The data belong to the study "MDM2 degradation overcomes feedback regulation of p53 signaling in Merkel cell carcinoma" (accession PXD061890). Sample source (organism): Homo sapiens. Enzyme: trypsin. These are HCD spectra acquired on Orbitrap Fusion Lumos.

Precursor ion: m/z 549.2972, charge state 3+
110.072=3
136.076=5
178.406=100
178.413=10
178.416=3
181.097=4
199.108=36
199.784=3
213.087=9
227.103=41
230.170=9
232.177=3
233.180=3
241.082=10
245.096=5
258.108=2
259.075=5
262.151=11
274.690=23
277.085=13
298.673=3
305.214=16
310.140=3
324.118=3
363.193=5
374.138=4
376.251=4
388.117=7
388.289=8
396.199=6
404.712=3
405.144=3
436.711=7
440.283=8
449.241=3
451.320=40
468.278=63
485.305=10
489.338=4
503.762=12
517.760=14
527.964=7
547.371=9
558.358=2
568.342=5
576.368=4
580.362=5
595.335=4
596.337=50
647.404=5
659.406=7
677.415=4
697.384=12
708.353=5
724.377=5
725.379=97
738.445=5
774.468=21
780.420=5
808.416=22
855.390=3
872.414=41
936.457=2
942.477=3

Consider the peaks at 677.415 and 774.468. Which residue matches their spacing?
For a gap of 97.053, the match is proline (P), with residue mass 97.053.

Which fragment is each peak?
- imm Y, 136.076
- int. PE-CO, 199.108
- int. PE, 227.103
- int. M[+15.9949]P, 245.096
- int. QE, 258.108
- int. EM[+15.9949]-H2O, 259.075
- y(2)++, 274.690
- int. EM[+15.9949], 277.085
- cleaved tag, 305.214
- int. EM[+15.9949]P, 374.138
- int. QEM[+15.9949], 405.144
- a(1)+, 440.283
- y(1)+, 451.320
- b(1)+, 468.278
- parent-CH4SO+++, 527.964
- a(2)+, 568.342
- b(2)+, 596.337
- y(3)-H2O+, 659.406
- y(3)+, 677.415
- a(3)+, 697.384
- b(3)-NH3+, 708.353
- b(3)+, 725.379
- y(4)+, 774.468
- b(4)-CH4SO+, 808.416
- b(4)-NH3+, 855.390
- b(4)+, 872.414

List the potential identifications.
[+304.2071]-YQEM[+15.9949]PEPK[+304.2071] (99%)

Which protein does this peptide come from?
Protein FAN (NSMAF, Q92636), residues 378 to 385.

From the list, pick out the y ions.
y1, y2, y3 and y4.